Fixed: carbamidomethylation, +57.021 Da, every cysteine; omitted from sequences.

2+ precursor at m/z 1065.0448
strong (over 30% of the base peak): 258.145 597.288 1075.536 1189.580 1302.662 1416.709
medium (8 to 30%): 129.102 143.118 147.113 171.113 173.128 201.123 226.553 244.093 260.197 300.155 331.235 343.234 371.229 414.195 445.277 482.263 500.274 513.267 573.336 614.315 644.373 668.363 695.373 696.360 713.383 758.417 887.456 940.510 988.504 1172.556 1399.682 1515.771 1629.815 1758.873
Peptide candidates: {"SLGLENVNLNSTENAQNALK": "99%"}
Modified residues: none; Elemental formula: C88H149N27O34; Monoisotopic mass: 2128.0760 Da; Cleavages seen: 18 of 19; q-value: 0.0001; Residues whose order the peaks leave open: S1-L2
Peak identities: 1416.709 y13, 1189.580 y11, 258.145 b3, 597.288 b6-NH3, 1075.536 y10, 1302.662 y12, 758.417 y7, 1399.682 y13-NH3, 1629.815 y15, 445.277 y4, 988.504 y9, 713.383 b7, 887.456 y8, 573.336 y5, 1515.771 y14, 173.128 a2, 201.123 b2, 343.234 a4, 1172.556 y11-NH3, 696.360 b7-NH3, 644.373 y6, 147.113 y1, 171.113 int(LG), 143.118 int(LG-CO), 244.093 int(EN), 371.229 b4, 260.197 y2, 482.263 b5-H2O, 1758.873 y16, 331.235 y3, 300.155 int(GLE), 500.274 b5, 129.102 y1-H2O, 940.510 b9, 614.315 b6, 414.195 int(GLEN), 695.373 b7-H2O

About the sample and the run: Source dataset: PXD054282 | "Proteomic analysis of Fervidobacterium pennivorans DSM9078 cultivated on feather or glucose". The biological source of the sample is Fervidobacterium pennivorans DSM 9078. The sample: strain: DSM 9078; genome: CP003260. Digestion protease: trypsin. Data acquired on Orbitrap Exploris 480.